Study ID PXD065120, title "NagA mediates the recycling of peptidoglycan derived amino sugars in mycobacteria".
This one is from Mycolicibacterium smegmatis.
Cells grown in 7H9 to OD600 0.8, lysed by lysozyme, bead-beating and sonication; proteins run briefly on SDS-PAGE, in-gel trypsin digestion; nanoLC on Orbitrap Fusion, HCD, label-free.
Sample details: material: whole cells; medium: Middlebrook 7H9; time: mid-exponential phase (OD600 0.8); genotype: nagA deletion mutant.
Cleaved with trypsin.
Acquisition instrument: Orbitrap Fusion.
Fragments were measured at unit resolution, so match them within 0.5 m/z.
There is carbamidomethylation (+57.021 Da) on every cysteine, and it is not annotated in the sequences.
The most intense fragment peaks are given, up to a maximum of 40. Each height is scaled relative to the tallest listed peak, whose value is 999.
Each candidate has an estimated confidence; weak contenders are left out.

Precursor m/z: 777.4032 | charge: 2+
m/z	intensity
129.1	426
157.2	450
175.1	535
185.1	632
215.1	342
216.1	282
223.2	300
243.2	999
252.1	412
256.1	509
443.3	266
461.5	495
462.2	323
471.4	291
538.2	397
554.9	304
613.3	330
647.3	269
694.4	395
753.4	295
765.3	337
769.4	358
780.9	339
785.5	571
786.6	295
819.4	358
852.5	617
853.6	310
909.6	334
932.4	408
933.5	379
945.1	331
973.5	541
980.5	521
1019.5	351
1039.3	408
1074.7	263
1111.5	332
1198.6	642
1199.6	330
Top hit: LEISMQSAGVYLSR 99%
PTMs: none
Chemical formula: C67H112N18O22S
Share of listed intensity explained: 41%
Cleavages seen: 9 of 13
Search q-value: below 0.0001
Observed mass: 1552.792 Da
Labelled peaks:
129.1	426	unassigned
157.2	450	y1-18
175.1	535	y1
185.1	632	unassigned
215.1	342	a2
216.1	282	unassigned
223.2	300	unassigned
243.2	999	b2
252.1	412	unassigned
256.1	509	unassigned
443.3	266	b4
461.5	495	unassigned
462.2	323	unassigned
471.4	291	unassigned
538.2	397	y4
554.9	304	unassigned
613.3	330	unassigned
647.3	269	y12-18^2
694.4	395	y6
753.4	295	unassigned
765.3	337	y7
769.4	358	unassigned
780.9	339	unassigned
785.5	571	unassigned
786.6	295	unassigned
819.4	358	unassigned
852.5	617	y8
853.6	310	y8 13C
909.6	334	unassigned
932.4	408	unassigned
933.5	379	unassigned
945.1	331	unassigned
973.5	541	unassigned
980.5	521	y9
1019.5	351	unassigned
1039.3	408	unassigned
1074.7	263	unassigned
1111.5	332	y10
1198.6	642	y11
1199.6	330	y11 13C